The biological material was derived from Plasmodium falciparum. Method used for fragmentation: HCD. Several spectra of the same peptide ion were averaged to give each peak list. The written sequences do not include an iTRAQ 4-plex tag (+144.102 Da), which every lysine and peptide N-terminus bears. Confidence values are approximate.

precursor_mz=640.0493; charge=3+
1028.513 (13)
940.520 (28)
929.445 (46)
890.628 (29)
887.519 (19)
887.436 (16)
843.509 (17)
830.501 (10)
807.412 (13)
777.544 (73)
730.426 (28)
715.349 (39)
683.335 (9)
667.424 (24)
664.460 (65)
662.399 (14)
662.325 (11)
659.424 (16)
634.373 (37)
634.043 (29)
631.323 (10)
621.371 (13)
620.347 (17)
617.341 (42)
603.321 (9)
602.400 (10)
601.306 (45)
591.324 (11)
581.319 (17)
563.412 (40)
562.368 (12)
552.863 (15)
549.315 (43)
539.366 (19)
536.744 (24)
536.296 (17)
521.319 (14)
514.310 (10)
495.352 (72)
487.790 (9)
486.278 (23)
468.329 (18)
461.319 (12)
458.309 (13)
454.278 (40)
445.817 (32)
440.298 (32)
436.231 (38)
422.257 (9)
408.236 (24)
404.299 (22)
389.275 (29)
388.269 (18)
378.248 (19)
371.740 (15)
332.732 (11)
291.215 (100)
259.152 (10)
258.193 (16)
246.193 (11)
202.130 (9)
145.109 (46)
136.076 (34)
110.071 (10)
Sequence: NLNDNVDVILTKK
How sure: 0.99
Alternatives: n/a
Mods: only the fixed ones; Theoretical neutral mass: 1917.1260 Da; Order taken from the database: L2-N3
Identified fragments:
- 145.109: cleaved tag
- 259.152: b1
- 291.215: y1
- 332.732: y3 2+
- 389.275: y4 2+
- 445.817: y5 2+
- 486.278: b3
- 495.352: y6 2+
- 552.863: y7 2+
- 563.412: y2
- 601.306: b4
- 602.400: y8 2+
- 634.043: precursor-H2O 3+
- 634.373: precursor-NH3 3+
- 659.424: y9 2+
- 664.460: y3
- 715.349: b5
- 777.544: y4
- 830.501: y12 2+
- 890.628: y5
- 929.445: b7
- 1028.513: b8